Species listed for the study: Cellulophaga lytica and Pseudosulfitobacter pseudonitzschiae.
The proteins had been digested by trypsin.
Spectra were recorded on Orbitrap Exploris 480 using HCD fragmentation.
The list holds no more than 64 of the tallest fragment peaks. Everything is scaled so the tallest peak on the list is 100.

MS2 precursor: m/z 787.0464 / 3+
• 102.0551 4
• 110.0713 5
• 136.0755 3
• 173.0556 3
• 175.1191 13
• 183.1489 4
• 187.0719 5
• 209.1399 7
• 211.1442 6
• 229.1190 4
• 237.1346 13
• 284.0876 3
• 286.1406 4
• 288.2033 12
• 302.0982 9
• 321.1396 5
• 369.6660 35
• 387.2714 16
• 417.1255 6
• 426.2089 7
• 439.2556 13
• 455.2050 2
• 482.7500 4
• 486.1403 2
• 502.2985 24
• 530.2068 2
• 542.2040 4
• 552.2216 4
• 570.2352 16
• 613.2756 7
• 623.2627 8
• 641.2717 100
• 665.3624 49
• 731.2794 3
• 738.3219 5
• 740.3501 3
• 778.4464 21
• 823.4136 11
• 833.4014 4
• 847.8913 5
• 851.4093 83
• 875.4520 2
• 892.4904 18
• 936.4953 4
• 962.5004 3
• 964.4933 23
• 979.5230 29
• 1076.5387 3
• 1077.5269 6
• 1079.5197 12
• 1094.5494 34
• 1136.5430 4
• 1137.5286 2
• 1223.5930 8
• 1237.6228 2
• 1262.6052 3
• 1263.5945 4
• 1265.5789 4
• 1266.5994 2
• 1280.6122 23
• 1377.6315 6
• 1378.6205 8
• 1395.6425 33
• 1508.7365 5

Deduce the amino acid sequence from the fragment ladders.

The precursor at m/z 787.0464 with charge 3+ has a neutral mass of 2358.117 Da.

For the y series, read from the C-terminus and start from water plus a proton (19.018):
y1 175.1191: +156.1013 = R
y2 288.2033: +113.0842 = L/I
y3 387.2714: +99.0681 = V
y4 502.2985: +115.0271 = D
y5 665.3624: +163.0639 = Y
y6 778.4464: +113.0840 = L/I
y7 892.4904: +114.0440 = N
y8 979.5230: +87.0326 = S
y9 1094.5494: +115.0264 = D
y10 1223.5930: +129.0436 = E
y11 1280.6122: +57.0192 = G
y12 1395.6425: +115.0303 = D
y13 1508.7365: +113.0940 = L/I
What remains between the final y ion and the whole peptide (MH+)? 850.39 = a gap (residues unknown)

For the b series, read from the N-terminus and start from a proton (1.007):
b2 237.1346: +236.1273 = a gap (could be H + V, in either order)
b4 455.2050: +218.0704 = a gap (could be A + M(+15.99), or M + S, in either order)
b5 570.2352: +115.0302 = D
b6 641.2717: +71.0365 = A
b7 738.3219: +97.0502 = P
b8 851.4093: +113.0874 = L/I
b9 964.4933: +113.0840 = L/I
b10 1079.5197: +115.0264 = D
b11 1136.5430: +57.0233 = G
b12 1265.5789: +129.0359 = E

Result: {236.1273}{218.0704}DAPLLDGEDSNLYDVLR, incomplete where a mass is shown. Mass does not tell L from I, so L stands for either.

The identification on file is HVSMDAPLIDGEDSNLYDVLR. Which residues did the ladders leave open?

HV accounts for the 236.1273 gap (calc. 236.127).
SM accounts for the 218.0704 gap (calc. 218.073).
Calculated mass 2358.116 Da; observed 2358.117 Da.

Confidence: 99%
Fragment matches: imm E = 102.0551, imm H = 110.0713, imm Y = 136.0755, int(DG) = 173.0556, y1 = 175.1191, int(PL-CO) = 183.1489, int(DA) = 187.0719, a2 = 209.1399, int(PL) = 211.1442, int(ID) = 229.1190, b2 = 237.1346, int(DGE-H2O) = 284.0876, int(IDG) = 286.1406, y2 = 288.2033, int(DGE) = 302.0982, b6^2 = 321.1396, b7^2 = 369.6660, y3 = 387.2714, int(DGED) = 417.1255, b8^2 = 426.2089, int(PLID) = 439.2556, b4 = 455.2050, b9^2 = 482.7500, y4 = 502.2985, b5-H2O = 552.2216, b5 = 570.2352, a6 = 613.2756, b6-H2O = 623.2627, b6 = 641.2717, y5 = 665.3624, b7 = 738.3219, y6 = 778.4464, a8 = 823.4136, b8-H2O = 833.4014, b16^2 = 847.8913, b8 = 851.4093, y7 = 892.4904, a9 = 936.4953, y8-NH3 = 962.5004, b9 = 964.4933, y8 = 979.5230, y9-H2O = 1076.5387, y9-NH3 = 1077.5269, b10 = 1079.5197, y9 = 1094.5494, b11 = 1136.5430, y10 = 1223.5930, y11-H2O = 1262.6052, y11-NH3 = 1263.5945, b12 = 1265.5789, y11 = 1280.6122, y12-H2O = 1377.6315, y12-NH3 = 1378.6205, y12 = 1395.6425, y13 = 1508.7365